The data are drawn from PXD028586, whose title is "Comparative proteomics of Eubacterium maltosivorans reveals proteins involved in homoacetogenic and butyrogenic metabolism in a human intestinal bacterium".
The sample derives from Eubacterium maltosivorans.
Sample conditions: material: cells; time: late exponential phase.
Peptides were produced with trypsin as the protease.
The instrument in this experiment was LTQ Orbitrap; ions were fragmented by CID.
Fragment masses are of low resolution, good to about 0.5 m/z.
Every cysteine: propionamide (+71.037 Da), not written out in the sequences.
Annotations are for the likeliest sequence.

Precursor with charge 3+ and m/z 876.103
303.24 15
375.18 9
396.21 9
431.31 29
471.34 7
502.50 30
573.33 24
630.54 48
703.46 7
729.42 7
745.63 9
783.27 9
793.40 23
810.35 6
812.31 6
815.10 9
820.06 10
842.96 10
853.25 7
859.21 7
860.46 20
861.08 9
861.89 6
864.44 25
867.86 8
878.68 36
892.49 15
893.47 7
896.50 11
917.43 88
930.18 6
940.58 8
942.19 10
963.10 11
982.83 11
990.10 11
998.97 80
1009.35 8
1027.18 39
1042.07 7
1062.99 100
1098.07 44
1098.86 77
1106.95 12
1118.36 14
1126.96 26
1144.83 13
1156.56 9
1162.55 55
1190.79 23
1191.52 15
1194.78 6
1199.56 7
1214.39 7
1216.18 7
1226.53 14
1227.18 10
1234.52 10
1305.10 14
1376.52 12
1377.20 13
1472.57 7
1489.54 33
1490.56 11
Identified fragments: [(303.24, "y3 +GAR"), (431.31, "y5 +GA"), (502.50, "y6 +A"), (573.33, "y7 +A"), (630.54, "y8 +G"), (793.40, "y9 +Y"), (892.49, "y10 +V"), (703.46, "b7"), (1234.52, "b12"), (745.63, "b15++ +AAI"), (867.86, "b17++ +NM"), (917.43, "b18++ +V"), (998.97, "b19++ +Y"), (1062.99, "b21++ +GA"), (1098.86, "b22++ +A"), (1126.96, "b23++ +G"), (1162.55, "b24++ +A"), (1226.53, "b26++ +GA"), (859.21, "b17-H2O++"), (990.10, "b19-H2O++"), (893.47, "y10 13C")]
What it could be: {"IGGTFVQSESEVAAINMVYGAAGAGAR": 0.90}
Mods: none
Source protein: 3-methyl-2-oxobutanoate dehydrogenase subunit VorB (CPZ25_019420, A0A4P9CEP2)
Residues: 46-72
Precursor neutral mass: 2625.287 Da
Order not fixed by the main ion series: I1-Q7, S8-V12, A13-I15, N16-M17, G25-A26